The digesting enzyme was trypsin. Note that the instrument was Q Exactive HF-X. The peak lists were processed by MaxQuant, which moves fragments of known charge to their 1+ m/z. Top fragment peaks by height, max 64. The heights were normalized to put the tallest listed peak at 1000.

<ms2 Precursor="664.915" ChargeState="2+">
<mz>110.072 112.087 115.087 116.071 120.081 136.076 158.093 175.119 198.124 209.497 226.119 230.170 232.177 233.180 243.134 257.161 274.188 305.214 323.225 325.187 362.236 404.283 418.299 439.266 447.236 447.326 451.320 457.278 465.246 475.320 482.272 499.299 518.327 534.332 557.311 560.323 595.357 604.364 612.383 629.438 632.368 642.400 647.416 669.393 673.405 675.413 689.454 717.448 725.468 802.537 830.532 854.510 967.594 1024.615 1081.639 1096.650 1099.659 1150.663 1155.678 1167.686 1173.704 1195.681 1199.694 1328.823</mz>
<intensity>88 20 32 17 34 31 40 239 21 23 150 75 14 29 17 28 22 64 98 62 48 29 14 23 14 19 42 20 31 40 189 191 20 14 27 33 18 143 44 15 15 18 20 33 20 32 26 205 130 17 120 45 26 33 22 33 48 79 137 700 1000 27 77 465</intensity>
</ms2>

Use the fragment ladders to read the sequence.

For the precursor at m/z 664.915 in charge state 2+, the neutral mass is 1327.815 Da.

In the y series, reading runs from the C-terminus and begins at water plus a proton (19.018):
y1 175.119: +156.101 = R
y2 274.188: +99.069 = V
y4 499.299: +225.111 = a gap, perhaps P + Q
y5 612.383: +113.084 = L/I
y6 725.468: +113.085 = L/I
y7 854.510: +129.042 = E
y8 967.594: +113.084 = L/I
Interval from the last y ion to the full peptide (MH+): 361.23 = G with the terminal +304.21

The b series goes from the N-terminus, and its starting value is a proton (1.007):
b1 362.236: +361.229 = G with the terminal +304.21
b2 475.320: +113.084 = L/I
b3 604.364: +129.044 = E
b4 717.448: +113.084 = L/I
b5 830.532: +113.084 = L/I

What the steps support is [TMTpro]-GLELL<225.111>VR; they leave the rest open. Read L as L or I.

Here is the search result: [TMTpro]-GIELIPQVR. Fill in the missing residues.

225.111 Da is PQ, whose residues add up to 225.111.
The peptide's calculated mass is 1327.815 Da.

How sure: 99%
Identified fragments: 1328.823 parent; 175.119 y1; 717.448 b4; 499.299 y4; 482.272 y4-17; 604.364 b3; 725.468 y6; 830.532 b5; 305.214 whole tag; 325.187 PQV internal; 362.236 b1; 854.510 y7; 612.383 y5; 475.320 b2; 158.093 y1-17; 257.161 y2-17; 967.594 y8; 689.454 a4; 274.188 y2; 112.087 imm(R-17); 447.326 a2; 595.357 y5-17; 802.537 a5